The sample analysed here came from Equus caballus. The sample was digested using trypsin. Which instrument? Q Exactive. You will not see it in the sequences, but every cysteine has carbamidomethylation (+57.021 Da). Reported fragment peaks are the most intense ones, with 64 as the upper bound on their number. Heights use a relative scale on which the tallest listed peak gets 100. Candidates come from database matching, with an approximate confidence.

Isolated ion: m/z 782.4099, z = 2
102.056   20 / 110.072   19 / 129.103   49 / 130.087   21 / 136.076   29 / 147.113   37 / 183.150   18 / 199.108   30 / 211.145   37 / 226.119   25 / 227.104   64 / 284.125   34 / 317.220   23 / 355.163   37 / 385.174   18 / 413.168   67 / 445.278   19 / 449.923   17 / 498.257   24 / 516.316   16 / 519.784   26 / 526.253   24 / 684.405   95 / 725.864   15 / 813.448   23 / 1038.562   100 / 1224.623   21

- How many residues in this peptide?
  16 residues in total.

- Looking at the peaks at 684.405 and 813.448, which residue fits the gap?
  Observed 129.043, residue mass 129.043, matched to glutamate (E).

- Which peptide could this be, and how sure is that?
  LPEGEPQEPAAGAGLK
P(correct): 99%

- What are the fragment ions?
  m/z 147.113: y1
m/z 317.220: y3
m/z 445.278: y5
m/z 516.316: y6
m/z 684.405: y8
m/z 813.448: y9
m/z 1038.562: y11
m/z 519.784: y11²⁺
m/z 1224.623: y13
m/z 725.864: y15²⁺
m/z 211.145: b2
m/z 526.253: b5
m/z 129.103: y1-H2O
m/z 130.087: y1-NH3
m/z 183.150: a2
m/z 498.257: a5
m/z 199.108: internal-PE-CO
m/z 226.119: internal-PQ
m/z 227.104: internal-PE
m/z 284.125: internal-PEG
m/z 355.163: internal-EPQ
m/z 413.168: internal-PEGE
m/z 102.056: Imm-E

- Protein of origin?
  AHNAK nucleoprotein 2 (A0A5F5PN84), residues 235 to 250 (shared; other genes: 5).

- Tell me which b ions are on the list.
  b2 and b5.